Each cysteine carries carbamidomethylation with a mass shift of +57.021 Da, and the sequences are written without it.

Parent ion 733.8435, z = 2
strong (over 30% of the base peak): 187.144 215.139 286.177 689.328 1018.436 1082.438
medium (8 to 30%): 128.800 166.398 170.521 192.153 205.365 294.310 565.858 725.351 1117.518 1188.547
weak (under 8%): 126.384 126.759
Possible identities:
- TIAVSDEM[Oxidation]TAAGER [60%]
Observed mass: 1465.672 Da
Peak assignments: 187.144 (a2), 215.139 (b2), 286.177 (b3), 1082.438 (y10), 1188.547 (y12-CH4SO), 1117.518 (y11-CH4SO)

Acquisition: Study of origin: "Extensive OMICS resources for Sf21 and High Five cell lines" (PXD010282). The study covers Spodoptera frugiperda and Trichoplusia ni. Conditions of this sample: strain: High Five; material: cells; extract: tryptic peptides, high pH reversed-phase prefractionated; method: MaxQuant Andromeda peak list, HCD FTMS. The digest was prepared with trypsin. The peak lists were processed by MaxQuant, which moves fragments of known charge to their 1+ m/z.